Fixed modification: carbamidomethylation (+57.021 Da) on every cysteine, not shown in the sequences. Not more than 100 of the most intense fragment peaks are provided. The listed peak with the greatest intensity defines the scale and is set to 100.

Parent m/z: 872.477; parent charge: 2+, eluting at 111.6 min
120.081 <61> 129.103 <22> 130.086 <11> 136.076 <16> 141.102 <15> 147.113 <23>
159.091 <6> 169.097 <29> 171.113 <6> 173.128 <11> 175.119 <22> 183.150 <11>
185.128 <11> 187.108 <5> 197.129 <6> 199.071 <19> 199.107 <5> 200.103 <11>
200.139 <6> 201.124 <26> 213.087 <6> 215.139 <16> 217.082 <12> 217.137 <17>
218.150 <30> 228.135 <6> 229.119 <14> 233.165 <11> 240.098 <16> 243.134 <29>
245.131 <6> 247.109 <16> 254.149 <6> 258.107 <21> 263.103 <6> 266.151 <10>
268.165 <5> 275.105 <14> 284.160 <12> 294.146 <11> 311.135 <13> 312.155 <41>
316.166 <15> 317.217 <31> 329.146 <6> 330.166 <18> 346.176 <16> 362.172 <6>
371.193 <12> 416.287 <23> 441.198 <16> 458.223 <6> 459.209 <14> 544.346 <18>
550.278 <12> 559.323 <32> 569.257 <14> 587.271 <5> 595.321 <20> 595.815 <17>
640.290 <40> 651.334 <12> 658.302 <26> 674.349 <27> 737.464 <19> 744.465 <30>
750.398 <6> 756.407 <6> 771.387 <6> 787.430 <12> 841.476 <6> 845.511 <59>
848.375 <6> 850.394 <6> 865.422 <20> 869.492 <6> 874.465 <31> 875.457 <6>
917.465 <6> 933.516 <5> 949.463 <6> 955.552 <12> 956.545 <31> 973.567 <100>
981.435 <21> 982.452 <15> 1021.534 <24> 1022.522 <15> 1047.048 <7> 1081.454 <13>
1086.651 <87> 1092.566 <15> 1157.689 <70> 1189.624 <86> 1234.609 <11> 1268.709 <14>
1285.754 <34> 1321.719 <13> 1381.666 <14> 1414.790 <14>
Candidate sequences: {"ESLEQAIQTSLQVVAK": 0.99}
Modifications: none
Monoisotopic mass: 1742.9414 Da
Bond coverage: 13 of 15
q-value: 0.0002
Precursor neutral mass: 1742.939 Da
Stretches of unproven order: E1-S2, S10-L11
Marked peaks: 973.567 (y9), 1086.651 (y10), 1157.689 (y11), 845.511 (y8), 312.155 (b3-H2O), 640.290 (b6-H2O), 1285.754 (y12), 317.217 (y3), 956.545 (y9-NH3), 744.465 (y7), 218.150 (y2), 243.134 (int LE), 658.302 (b6), 201.124 (y2-NH3), 147.113 (y1), 416.287 (y4), 129.103 (y1-H2O), 258.107 (int EQ), 199.071 (b2-H2O), 330.166 (b3), 544.346 (y5), 441.198 (b4-H2O), 215.139 (int LE-CO), 240.098 (int EQ-H2O), 1414.790 (y13), 569.257 (b5-H2O), 459.209 (b4), 311.135 (int EQA-H2O), 217.082 (b2), 371.193 (int LEQ), 955.552 (y9-H2O), 130.086 (y1-NH3), 200.103 (int QA), 185.128 (int AI), 329.146 (int EQA), 771.387 (b7), 458.223 (int SLEQ), 228.135 (int QV), 171.113 (int VA), 200.139 (y2-H2O), 587.271 (b5)

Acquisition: Taxon: Methylocystis hydrogenophila. Conditions of this sample: strain: SC2; material: cells. Enzyme used for proteolysis: trypsin. Acquired on Q Exactive.